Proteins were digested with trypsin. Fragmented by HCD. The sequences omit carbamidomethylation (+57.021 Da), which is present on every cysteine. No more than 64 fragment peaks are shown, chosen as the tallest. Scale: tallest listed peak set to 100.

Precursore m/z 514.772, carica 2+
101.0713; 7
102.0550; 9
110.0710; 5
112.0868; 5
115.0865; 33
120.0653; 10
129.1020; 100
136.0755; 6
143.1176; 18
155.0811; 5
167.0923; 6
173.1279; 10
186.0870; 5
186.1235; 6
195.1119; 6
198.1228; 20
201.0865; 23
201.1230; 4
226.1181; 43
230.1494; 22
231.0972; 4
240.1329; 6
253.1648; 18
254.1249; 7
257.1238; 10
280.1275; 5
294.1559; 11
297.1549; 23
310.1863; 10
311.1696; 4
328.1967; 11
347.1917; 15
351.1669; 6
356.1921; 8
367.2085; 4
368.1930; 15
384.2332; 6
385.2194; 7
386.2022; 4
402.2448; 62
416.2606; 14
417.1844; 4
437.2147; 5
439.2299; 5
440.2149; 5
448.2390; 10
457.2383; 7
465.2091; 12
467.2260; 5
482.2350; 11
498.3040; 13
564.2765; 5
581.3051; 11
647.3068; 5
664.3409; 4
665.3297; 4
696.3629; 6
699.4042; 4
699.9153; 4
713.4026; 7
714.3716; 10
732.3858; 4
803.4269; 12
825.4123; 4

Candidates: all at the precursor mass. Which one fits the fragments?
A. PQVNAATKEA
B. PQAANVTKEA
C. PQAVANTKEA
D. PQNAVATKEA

(B)

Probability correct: 99%
Identified fragments:
347.1917: y3+
448.2390: y4+
732.3858: y7+
803.4269: y8+
226.1181: b2+
297.1549: b3+
368.1930: b4+
482.2350: b5+
581.3051: b6+
201.0865: y2-H2O+
714.3716: y7-H2O+
457.2383: y9-H2O++
280.1275: b3-NH3+
351.1669: b4-NH3+
465.2091: b5-NH3+
564.2765: b6-NH3+
664.3409: b7-H2O+
665.3297: b7-NH3+
198.1228: a2+
257.1238: int AAN
356.1921: int AANV
386.2022: int ANVT
101.0713: imm. Q
102.0550: imm. E